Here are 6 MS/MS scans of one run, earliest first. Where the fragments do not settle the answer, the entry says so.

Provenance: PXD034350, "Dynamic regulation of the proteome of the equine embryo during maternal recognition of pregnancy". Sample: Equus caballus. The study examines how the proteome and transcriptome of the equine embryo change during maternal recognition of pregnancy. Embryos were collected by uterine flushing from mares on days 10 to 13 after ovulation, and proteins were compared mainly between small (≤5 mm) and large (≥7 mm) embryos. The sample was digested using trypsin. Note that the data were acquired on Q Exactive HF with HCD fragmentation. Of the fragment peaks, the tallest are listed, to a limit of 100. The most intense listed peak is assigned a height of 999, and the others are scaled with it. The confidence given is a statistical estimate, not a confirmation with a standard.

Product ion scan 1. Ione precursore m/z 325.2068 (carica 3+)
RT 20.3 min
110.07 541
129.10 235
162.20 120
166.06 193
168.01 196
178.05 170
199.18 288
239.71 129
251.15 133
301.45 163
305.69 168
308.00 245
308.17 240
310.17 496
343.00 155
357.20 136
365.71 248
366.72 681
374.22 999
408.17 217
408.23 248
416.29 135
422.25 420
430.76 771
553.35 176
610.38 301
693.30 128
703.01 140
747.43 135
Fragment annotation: 416.29: y(3)+; 610.38: y(4)+; 305.69: y(4)++; 747.43: y(5)+; 374.22: y(5)++; 430.76: y(6)++; 129.10: y(1)-H2O+; 365.71: y(5)-NH3++; 422.25: y(6)-NH3++; 199.18: a(2)+; 251.15: IH internal; 308.17: H[Carbamidomethyl]L internal; 110.07: Imm-H
Peptide candidates: {"LIHH[Carbamidomethyl]LRK": 0.70}

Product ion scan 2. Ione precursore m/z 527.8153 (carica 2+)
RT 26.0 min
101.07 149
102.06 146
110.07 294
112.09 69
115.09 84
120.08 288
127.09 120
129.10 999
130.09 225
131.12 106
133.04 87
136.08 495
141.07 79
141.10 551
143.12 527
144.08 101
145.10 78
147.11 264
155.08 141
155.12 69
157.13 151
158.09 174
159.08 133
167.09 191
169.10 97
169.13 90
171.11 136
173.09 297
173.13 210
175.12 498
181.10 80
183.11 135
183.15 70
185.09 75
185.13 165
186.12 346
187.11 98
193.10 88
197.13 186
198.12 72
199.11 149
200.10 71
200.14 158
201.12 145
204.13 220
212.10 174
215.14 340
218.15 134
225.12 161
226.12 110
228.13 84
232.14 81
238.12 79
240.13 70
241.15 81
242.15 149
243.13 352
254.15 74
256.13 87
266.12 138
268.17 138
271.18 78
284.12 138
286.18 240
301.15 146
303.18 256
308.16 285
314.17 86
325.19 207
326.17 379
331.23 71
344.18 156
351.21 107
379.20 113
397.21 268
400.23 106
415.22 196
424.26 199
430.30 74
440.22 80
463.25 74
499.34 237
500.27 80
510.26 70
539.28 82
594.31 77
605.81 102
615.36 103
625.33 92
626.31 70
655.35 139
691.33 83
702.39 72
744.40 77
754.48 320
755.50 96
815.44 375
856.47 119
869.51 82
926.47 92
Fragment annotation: 147.11: y(1)+; 218.15: y(2)+; 331.23: y(3)+; 430.30: y(4)+; 754.48: y(7)+; 869.51: y(8)+; 186.12: b(1)+; 301.15: b(2)+; 625.33: b(5)+; 129.10: y(1)-H2O+; 130.09: y(1)-NH3+; 200.14: y(2)-H2O+; 201.12: y(2)-NH3+; 284.12: b(2)-NH3+
Peptide candidates: {"[Carbamidomethyl]-KDPNIVIAK": 0.30, "K[Carbamidomethyl]DPNIVIAK": 0.10}

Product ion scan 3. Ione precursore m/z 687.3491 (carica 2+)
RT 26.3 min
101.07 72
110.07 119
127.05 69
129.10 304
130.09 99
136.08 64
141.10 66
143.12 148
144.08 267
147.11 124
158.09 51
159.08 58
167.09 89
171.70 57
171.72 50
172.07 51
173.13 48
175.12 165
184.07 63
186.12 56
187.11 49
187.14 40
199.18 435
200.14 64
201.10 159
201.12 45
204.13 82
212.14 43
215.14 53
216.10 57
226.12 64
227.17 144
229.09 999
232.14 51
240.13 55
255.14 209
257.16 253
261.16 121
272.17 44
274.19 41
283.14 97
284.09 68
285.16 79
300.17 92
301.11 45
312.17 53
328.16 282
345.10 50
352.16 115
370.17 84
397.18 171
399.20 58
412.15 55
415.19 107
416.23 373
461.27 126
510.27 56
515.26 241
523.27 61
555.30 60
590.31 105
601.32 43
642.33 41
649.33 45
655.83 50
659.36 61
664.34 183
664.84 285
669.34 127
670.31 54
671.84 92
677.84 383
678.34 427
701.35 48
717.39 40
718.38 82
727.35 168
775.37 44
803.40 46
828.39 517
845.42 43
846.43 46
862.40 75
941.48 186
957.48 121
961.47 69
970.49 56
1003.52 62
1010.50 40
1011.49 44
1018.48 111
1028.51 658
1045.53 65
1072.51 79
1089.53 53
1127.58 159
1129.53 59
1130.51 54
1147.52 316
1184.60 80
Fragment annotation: 147.11: y(1)+; 261.16: y(2)+; 461.27: y(4)+; 590.31: y(5)+; 718.38: y(6)+; 846.43: y(7)+; 1018.48: y(8)+; 1147.52: y(9)+; 227.17: b(2)+; 129.10: y(1)-H2O+; 130.09: y(1)-NH3+; 701.35: y(6)-NH3+; 199.18: a(2)+; 678.34: prec-H2O++; 101.07: Imm-Q
Peptide candidates: {"IIED[Carbamidomethyl]QQESLNK": 0.60, "IIE[Carbamidomethyl]DQQESLNK": 0.15}

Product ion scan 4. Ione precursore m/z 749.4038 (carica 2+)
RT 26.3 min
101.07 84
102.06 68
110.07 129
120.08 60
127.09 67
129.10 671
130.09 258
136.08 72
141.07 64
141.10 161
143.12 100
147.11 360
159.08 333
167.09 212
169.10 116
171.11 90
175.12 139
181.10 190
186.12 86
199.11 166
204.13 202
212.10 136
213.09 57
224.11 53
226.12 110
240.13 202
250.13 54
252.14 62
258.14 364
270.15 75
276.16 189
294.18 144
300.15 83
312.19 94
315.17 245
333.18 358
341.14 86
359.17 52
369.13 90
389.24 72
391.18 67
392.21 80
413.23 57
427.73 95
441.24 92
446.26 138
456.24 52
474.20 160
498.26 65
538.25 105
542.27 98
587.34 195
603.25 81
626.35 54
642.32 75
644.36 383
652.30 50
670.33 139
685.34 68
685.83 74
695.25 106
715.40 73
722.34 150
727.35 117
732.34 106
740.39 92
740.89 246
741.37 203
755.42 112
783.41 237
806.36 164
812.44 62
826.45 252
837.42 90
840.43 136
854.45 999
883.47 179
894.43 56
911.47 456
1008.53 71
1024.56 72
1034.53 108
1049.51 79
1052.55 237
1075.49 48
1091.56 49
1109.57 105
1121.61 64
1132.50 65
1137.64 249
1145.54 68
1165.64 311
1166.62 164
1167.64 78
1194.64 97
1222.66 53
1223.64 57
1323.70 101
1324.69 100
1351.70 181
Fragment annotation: 147.11: y(1)+; 333.18: y(2)+; 446.26: y(3)+; 644.36: y(5)+; 715.40: y(6)+; 542.27: b(4)+; 670.33: b(5)+; 783.41: b(6)+; 392.21: b(6)++; 854.45: b(7)+; 427.73: b(7)++; 1052.55: b(9)+; 1165.64: b(10)+; 1351.70: b(11)+; 129.10: y(1)-H2O+; 130.09: y(1)-NH3+; 315.17: y(2)-H2O+; 626.35: y(5)-H2O+; 1323.70: y(11)-H2O+; 1324.69: y(11)-NH3+; 837.42: b(7)-NH3+; 1034.53: b(9)-H2O+; 755.42: a(6)+; 826.45: a(7)+; 1024.56: a(9)+; 1137.64: a(10)+; 740.89: prec-NH3++; 252.14: APT-H2O internal; 270.15: APT internal; 294.18: PTL-H2O internal; 312.19: PTL internal; 498.26: PTLE[Carbamidomethyl] internal; 101.07: Imm-Q; 102.06: Imm-E
Peptide candidates: {"RQQEQLAPTLE[Carbamidomethyl]K": 0.75}

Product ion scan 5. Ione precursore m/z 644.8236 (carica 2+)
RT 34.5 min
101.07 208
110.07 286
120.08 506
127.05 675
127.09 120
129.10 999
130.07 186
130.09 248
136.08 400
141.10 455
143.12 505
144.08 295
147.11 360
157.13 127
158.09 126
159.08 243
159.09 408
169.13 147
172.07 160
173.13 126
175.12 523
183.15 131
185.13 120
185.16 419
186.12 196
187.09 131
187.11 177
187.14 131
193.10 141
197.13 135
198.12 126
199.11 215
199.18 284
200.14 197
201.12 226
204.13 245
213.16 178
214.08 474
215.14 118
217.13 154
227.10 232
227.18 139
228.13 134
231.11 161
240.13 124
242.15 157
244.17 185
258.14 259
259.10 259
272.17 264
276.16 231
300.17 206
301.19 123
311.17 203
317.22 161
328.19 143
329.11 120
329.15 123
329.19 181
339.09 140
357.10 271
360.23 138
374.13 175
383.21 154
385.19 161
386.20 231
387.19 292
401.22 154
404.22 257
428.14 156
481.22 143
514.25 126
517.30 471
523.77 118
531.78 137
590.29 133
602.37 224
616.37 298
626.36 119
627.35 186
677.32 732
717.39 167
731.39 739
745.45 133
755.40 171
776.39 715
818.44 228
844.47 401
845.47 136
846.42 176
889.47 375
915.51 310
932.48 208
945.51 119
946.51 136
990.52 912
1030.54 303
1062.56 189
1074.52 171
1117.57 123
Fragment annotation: 147.11: y(1)+; 276.16: y(2)+; 404.22: y(3)+; 517.30: y(4)+; 616.37: y(5)+; 731.39: y(6)+; 844.47: y(7)+; 915.51: y(8)+; 1030.54: y(9)+; 1117.57: y(10)+; 172.07: b(1)+; 259.10: b(2)+; 374.13: b(3)+; 129.10: y(1)-H2O+; 130.09: y(1)-NH3+; 258.14: y(2)-H2O+; 386.20: y(3)-H2O+; 387.19: y(3)-NH3+; 300.17: y(5)-NH3++; 357.10: b(3)-NH3+; 428.14: b(4)-NH3+; 144.08: a(1)+; 231.11: a(2)+; 328.19: LDV internal; 101.07: Imm-Q
Peptide candidates: {"[Carbamidomethyl]-NSDALDVLQEK": 0.85}
Calculated mass: 1287.6307 Da
Error: +1.5 ppm
Matched intensity: 30%
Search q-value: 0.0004

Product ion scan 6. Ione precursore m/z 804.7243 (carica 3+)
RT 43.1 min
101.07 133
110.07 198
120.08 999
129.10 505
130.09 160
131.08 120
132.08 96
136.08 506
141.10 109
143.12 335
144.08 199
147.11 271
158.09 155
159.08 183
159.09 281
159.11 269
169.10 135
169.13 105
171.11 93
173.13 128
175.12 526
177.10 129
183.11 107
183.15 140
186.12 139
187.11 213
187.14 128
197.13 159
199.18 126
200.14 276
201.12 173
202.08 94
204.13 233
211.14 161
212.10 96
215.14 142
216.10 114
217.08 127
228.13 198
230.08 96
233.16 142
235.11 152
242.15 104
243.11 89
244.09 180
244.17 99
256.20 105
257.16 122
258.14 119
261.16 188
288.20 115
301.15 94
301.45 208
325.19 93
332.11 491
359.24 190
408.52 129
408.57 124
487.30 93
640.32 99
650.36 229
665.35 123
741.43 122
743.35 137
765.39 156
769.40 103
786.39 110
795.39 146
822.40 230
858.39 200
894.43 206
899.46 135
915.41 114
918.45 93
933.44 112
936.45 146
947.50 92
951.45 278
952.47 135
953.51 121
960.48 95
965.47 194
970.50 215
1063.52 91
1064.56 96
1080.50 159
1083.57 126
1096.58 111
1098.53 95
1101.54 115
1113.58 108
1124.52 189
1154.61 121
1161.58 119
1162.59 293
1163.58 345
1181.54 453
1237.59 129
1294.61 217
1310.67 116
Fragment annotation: 175.12: y(1)+; 288.20: y(2)+; 359.24: y(3)+; 487.30: y(4)+; 650.36: y(5)+; 765.39: y(6)+; 951.45: y(7)+; 1080.50: y(8)+; 1181.54: y(9)+; 1294.61: y(10)+; 187.11: b(2)+; 301.15: b(3)+; 858.39: b(8)+; 158.09: y(1)-NH3+; 933.44: y(7)-H2O+; 169.10: b(2)-H2O+; 159.11: a(2)+; 101.07: Imm-Q; 120.08: Imm-F; 136.08: Imm-Y
Peptide candidates: {"SVNESLNNLFITEE[Carbamidomethyl]DYQALR": 0.50, "SVNESLNNLFITEED[Carbamidomethyl]YQALR": 0.20}